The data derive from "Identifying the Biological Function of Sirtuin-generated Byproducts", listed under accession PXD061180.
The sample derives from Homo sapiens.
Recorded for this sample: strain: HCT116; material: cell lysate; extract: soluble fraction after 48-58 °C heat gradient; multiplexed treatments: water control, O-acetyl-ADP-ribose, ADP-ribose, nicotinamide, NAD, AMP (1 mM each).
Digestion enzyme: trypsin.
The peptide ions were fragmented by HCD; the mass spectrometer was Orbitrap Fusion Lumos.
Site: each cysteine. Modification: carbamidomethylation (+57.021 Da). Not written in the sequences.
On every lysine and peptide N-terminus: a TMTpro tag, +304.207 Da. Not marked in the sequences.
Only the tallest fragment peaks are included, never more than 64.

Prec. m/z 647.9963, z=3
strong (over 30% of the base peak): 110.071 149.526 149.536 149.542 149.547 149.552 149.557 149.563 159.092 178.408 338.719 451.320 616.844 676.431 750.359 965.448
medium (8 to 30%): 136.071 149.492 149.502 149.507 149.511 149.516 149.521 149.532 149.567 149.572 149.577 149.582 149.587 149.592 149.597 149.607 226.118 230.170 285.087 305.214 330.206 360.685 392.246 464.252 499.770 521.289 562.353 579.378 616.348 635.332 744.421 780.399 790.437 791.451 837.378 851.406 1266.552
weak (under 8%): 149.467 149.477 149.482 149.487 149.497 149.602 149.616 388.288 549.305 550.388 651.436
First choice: SENDTNWDPQK (secure, 99%)
Modified residues: only the fixed ones | Calculated mass: 1940.9725 Da | Precursor error: -2.8 ppm | Intensity explained: 30% | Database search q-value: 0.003 | Protein match: Zinc finger protein 644 (ZNF644, Q9H582) | Observed mass: 1940.967 Da
Fragment annotation: {"immonium W": 159.092, "intact tag": 305.214, "y3-NH3 2+": 330.206, "y3 2+": 338.719, "b1": 392.246, "y1": 451.320, "b2": 521.289, "y2-NH3": 562.353, "y2": 579.378, "b3": 635.332, "y3": 676.431, "b4": 750.359, "y4": 791.451, "b5": 851.406, "b6": 965.448, "b8": 1266.552}